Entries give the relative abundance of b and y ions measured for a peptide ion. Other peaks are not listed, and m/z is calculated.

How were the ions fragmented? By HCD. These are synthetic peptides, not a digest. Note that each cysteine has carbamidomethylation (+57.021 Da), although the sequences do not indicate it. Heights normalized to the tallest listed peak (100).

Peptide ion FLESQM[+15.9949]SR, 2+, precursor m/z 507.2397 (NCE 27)
175.12 : 2 y1
261.16 : 41 b2
269.13 : 1 y4²⁺
312.64 : 1 y5²⁺
377.16 : 2 y6²⁺
390.20 : 6 b3
409.19 : 5 y3
433.71 : 8 y7²⁺
477.23 : 1 b4
537.24 : 7 y4
605.29 : 1 b5
624.28 : 39 y5
753.32 : 100 y6
839.36 : 1 b7
866.40 : 9 y7

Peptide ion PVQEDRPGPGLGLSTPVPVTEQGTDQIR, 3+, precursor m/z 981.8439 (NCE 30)
175.12 : 5 y1
197.13 : 30 b2
266.15 : 1 y4²⁺
288.20 : 2 y2
325.19 : 12 b3
409.21 : 2 y7²⁺
416.26 : 14 y3
440.22 : 1 b8²⁺
454.23 : 4 b4
517.26 : 3 b10²⁺
524.26 : 1 y9²⁺
531.29 : 2 y4
569.26 : 3 b5
573.79 : 7 y10²⁺
573.80 : 7 b11²⁺
602.31 : 21 b12²⁺
622.32 : 63 y11²⁺
632.34 : 2 y5
658.85 : 16 b13²⁺
671.85 : 2 y12²⁺
689.36 : 16 y6
702.37 : 9 b14²⁺
720.38 : 5 y13²⁺
725.36 : 13 b6
752.89 : 10 b15²⁺
770.90 : 3 y14²⁺
801.42 : 7 b16²⁺
817.42 : 12 y7
822.41 : 1 b7
850.95 : 7 b17²⁺
879.43 : 4 b8
899.47 : 2 y17²⁺
899.48 : 2 b18²⁺
946.46 : 10 y8
949.01 : 1 b19²⁺
1033.51 : 3 b10
1047.51 : 30 y9
1061.56 : 1 y21²⁺
1110.09 : 2 y22²⁺
1146.57 : 12 y10
1146.59 : 12 b11
1188.14 : 2 y23²⁺
1203.61 : 5 b12
1243.63 : 100 y11
1245.65 : 13 y24²⁺
1310.17 : 2 y25²⁺
1316.70 : 8 b13
1342.70 : 5 y12
1374.20 : 3 y26²⁺
1403.73 : 5 b14
1423.74 : 2 y27²⁺
1439.75 : 37 y13
1504.78 : 14 b15
1540.80 : 4 y14
1627.83 : 3 y15
1700.90 : 9 b17
1797.93 : 1 y17
1797.95 : 1 b18

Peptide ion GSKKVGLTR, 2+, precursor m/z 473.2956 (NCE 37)
175.12 : 67 y1
276.17 : 5 y2
337.22 : 5 y6²⁺
389.25 : 5 y3
401.27 : 6 y7²⁺
444.78 : 5 y8²⁺
446.27 : 53 y4
500.32 : 5 b5
545.34 : 100 y5
673.44 : 80 y6
801.53 : 7 y7

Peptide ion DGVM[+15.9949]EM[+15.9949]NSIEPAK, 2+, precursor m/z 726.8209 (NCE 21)
147.11 : 7 y1
173.06 : 1 b2
218.15 : 2 y2
272.12 : 10 b3
315.20 : 100 y3
419.16 : 14 b4
444.25 : 28 y4
548.20 : 5 b5
557.33 : 4 y5
591.26 : 46 y10²⁺
640.80 : 10 y11²⁺
644.36 : 7 y6
669.31 : 4 y12²⁺
758.40 : 9 y7
809.28 : 4 b7
896.31 : 2 b8
905.44 : 10 y8
1009.40 : 8 b9
1034.48 : 16 y9
1138.44 : 29 b10
1181.52 : 12 y10
1235.49 : 1 b11
1306.53 : 3 b12

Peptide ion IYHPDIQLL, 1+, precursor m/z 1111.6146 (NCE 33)
132.10 : 5 y1
414.21 : 100 b3
626.29 : 28 b5
698.41 : 25 y6
739.38 : 12 b6
835.47 : 11 y7
867.44 : 24 b7
980.52 : 7 b8

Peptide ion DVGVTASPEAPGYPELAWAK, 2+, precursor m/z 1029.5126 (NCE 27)
272.12 : 19 b3
371.19 : 17 b4
404.23 : 10 y3
472.24 : 10 b5
543.28 : 16 b6
630.31 : 21 b7
714.86 : 12 y13²⁺
814.45 : 22 y7
927.44 : 11 b10
1131.58 : 67 y10
1202.62 : 12 y11
1428.72 : 100 y13
1515.75 : 27 y14
1586.78 : 11 y15
1687.83 : 11 y16

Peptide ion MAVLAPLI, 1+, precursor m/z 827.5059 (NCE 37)
132.10 : 1 y1
203.08 : 100 b2
245.19 : 26 y2
302.15 : 90 b3
342.24 : 44 y3
413.28 : 5 y4
415.24 : 7 b4
486.27 : 2 b5

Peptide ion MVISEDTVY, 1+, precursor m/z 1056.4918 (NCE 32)
231.12 : 100 b2
344.20 : 26 b3
431.23 : 12 b4
675.30 : 5 b6
776.35 : 11 b7

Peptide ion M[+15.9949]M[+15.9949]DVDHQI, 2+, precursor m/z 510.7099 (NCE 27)
132.10 : 4 y1
260.16 : 26 y2
295.08 : 33 b2
381.13 : 16 b6²⁺
397.22 : 18 y3
410.11 : 15 b3
437.19 : 6 y7²⁺
445.16 : 100 b7²⁺
509.17 : 11 b4
512.25 : 39 y4
611.31 : 47 y5
624.20 : 16 b5
726.34 : 79 y6
761.26 : 49 b6
873.38 : 19 y7
889.32 : 7 b7